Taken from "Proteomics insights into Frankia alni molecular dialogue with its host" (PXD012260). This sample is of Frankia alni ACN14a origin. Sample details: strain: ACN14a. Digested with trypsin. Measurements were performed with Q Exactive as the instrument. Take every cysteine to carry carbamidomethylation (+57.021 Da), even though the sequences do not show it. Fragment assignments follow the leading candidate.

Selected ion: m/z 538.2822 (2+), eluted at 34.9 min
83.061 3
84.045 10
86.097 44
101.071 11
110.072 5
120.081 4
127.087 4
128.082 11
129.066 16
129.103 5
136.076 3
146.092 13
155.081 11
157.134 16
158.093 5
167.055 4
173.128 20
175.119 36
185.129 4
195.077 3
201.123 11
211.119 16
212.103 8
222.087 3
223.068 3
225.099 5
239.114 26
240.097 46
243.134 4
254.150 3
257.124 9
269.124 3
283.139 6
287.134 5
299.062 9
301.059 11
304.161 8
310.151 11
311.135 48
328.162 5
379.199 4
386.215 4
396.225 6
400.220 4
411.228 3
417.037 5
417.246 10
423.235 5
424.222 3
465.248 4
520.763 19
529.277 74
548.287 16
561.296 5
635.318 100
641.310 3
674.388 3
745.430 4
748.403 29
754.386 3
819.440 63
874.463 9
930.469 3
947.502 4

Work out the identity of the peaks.
y1 +R 175.119; y2 +E 304.161; y3 +L 417.246; y4 +M 548.287; y5 +S 635.318; y6 +I 748.403; y7 +A 819.440; y8 +Q 947.502; b2 +QQ 257.124; b3 +A 328.162; y1-17 158.093; y2-17 287.134; y3-17 400.220; y8-17 930.469; y8-18^2+ 465.248; b2-18 239.114; b2-17 240.097; b3-18 310.151; b3-17 311.135; b4-18 423.235; b4-17 424.222; b6-18 641.310; b7-18 754.386; a1 101.071; precursor-18^2+ 529.277; internal AI-28 157.134; internal IS-28 173.128; internal AI 185.129; internal IS 201.123; internal LE 243.134; immonium E-18 84.045; immonium L/I 86.097

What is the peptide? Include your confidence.
QQAISMLER
Est. probability: 0.99

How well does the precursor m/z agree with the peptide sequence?
With a calculated m/z of 538.2819, the error comes to +0.6 ppm.

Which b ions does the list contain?
b2 and b3.

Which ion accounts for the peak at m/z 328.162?
That's b3 at m/z 328.162, in other words the first 3 residues (QQA), charge 1+.

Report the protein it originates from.
Glutamine synthetase 2 (Glutamate--ammonia ligase 2) (glnA1, Q0RFE0), residues 194 to 202.